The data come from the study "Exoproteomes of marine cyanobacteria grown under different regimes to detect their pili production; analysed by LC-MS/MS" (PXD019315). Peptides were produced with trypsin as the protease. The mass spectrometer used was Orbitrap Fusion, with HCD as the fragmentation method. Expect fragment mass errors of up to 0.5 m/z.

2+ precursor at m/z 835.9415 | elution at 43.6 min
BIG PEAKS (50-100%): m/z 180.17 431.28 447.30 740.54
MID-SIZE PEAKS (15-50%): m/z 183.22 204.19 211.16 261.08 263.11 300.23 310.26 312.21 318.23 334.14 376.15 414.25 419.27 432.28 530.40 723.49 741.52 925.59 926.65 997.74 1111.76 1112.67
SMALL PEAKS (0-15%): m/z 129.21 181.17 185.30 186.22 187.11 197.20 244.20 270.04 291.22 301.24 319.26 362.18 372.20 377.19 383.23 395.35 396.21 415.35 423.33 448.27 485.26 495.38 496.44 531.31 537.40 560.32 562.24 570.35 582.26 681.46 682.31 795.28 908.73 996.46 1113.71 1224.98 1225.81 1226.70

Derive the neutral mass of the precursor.
Neutral mass: 1669.868 Da; formula: (m/z − 1.00728) × 2.

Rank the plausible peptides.
LM[Oxidation]DAIDAGQPLVLNGK (confidence 0.99)

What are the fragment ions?
204.19 y(2), 318.23 y(3), 431.28 y(4), 530.40 y(5), 740.54 y(7), 925.59 y(9), 1111.76 y(11), 261.08 b(2), 376.15 b(3), 447.30 b(4), 560.32 b(5), 129.21 y(1)-H2O, 186.22 y(2)-H2O, 300.23 y(3)-H2O, 414.25 y(4)-NH3, 723.49 y(7)-NH3, 908.73 y(9)-NH3, 419.27 a(4), 377.19 b(3) M+1, 448.27 b(4) M+1, 741.52 y(7) M+1

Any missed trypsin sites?
Zero.